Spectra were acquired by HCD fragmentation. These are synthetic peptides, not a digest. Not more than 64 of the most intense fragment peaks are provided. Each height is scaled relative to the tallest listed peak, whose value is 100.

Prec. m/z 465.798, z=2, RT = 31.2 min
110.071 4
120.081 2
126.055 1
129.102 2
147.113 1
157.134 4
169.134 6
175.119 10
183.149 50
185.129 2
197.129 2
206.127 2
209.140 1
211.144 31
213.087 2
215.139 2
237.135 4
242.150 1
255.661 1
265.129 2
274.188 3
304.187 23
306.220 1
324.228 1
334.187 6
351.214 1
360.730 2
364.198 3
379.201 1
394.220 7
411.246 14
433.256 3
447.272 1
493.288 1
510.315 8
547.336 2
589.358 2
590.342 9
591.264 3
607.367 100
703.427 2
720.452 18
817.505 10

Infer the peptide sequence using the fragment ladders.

The 2+ precursor at m/z 465.798 corresponds to a neutral mass of 929.581 Da.

y series, read from the C-terminus, starting from water plus a proton (19.018):
y1 175.119: +156.101 = R
y2 274.188: +99.069 = V
y3 411.246: +137.058 = H
y4 510.315: +99.069 = V
y5 607.367: +97.052 = P
y6 720.452: +113.085 = L/I
y7 817.505: +97.053 = P
Last y ion to MH+: 113.08 = L/I

We read the b series from the N-terminus, starting from a proton (1.007):
b2 211.144: +210.137 = possibly L/I + P
b3 324.228: +113.084 = L/I

Matched peptide: LPLPVHVR. Calculated mass: 929.581 Da. The masses do not tell L from I, so that choice is not read from the ladders.

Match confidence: secure, 99%
Annotated peaks: 607.367 (y5), 183.149 (a2), 211.144 (b2), 304.187 (y5 2+), 720.452 (y6), 411.246 (y3), 175.119 (y1), 817.505 (y7), 590.342 (y5-NH3), 510.315 (y4), 394.220 (y3-NH3), 334.187 (internal-PVH), 169.134 (internal-PV-CO), 237.135 (internal-VH), 110.071 (H immonium), 274.188 (y2), 433.256 (internal-PVHV), 197.129 (internal-PV), 703.427 (y6-NH3), 360.730 (y6 2+), 324.228 (b3), 209.140 (internal-VH-CO), 255.661 (y4 2+), 493.288 (y4-NH3), 306.220 (b3-H2O), 447.272 (internal-LPVH)